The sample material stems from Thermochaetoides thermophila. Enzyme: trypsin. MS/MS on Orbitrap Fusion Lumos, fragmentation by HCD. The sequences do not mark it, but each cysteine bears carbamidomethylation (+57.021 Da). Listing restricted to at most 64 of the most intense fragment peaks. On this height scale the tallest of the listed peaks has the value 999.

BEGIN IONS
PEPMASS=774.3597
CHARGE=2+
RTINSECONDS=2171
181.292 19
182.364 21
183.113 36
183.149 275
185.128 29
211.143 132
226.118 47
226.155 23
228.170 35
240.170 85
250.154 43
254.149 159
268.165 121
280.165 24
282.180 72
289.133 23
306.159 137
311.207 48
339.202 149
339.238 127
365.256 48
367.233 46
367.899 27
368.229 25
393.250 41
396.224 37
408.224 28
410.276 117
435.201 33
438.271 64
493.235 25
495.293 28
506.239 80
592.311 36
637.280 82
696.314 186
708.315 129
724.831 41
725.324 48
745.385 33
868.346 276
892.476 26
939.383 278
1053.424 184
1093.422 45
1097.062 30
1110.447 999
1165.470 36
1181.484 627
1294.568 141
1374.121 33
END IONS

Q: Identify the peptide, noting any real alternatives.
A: VGPLAGNACAMAEMR (confidence 0.99)

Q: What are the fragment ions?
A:
306.159	y2
435.201	y3
506.239	y4
637.280	y5
708.315	y6
868.346	y7
939.383	y8
1053.424	y9
1110.447	y10
1181.484	y11
1294.568	y12
696.314	y13++
724.831	y14++
254.149	b3
367.233	b4
438.271	b5
495.293	b6
289.133	y2-NH3
1093.422	y10-NH3
592.311	b7-NH3
226.155	a3
339.238	a4
410.276	a5
183.149	int. PL-CO
185.128	int. LA
211.143	int. PL
268.165	int. GPL
282.180	int. PLA
339.202	int. GPLA